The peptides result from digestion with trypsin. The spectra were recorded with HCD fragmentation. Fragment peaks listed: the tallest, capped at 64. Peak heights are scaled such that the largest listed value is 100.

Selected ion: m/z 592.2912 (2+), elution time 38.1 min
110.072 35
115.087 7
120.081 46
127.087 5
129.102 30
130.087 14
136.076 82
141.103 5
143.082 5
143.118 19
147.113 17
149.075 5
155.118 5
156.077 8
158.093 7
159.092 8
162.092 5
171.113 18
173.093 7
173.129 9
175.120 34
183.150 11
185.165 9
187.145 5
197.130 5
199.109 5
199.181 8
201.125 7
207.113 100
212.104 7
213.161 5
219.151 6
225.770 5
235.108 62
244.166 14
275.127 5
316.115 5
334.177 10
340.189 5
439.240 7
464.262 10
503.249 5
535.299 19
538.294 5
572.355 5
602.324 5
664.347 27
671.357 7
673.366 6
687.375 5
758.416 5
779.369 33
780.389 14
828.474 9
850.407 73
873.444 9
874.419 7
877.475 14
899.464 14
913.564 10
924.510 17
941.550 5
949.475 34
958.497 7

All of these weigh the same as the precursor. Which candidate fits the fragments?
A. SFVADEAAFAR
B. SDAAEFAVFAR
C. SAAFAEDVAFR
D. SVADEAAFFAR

Answer: A

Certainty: 99%
Annotation: [(175.120, "y1"), (464.262, "y4"), (535.299, "y5"), (664.347, "y6"), (779.369, "y7"), (850.407, "y8"), (949.475, "y9"), (235.108, "b2"), (334.177, "b3"), (158.093, "y1-17"), (207.113, "a2"), (115.087, "int AA-28"), (143.082, "int AA"), (143.118, "int VA-28"), (171.113, "int VA"), (316.115, "int ADE"), (120.081, "imm(F)")]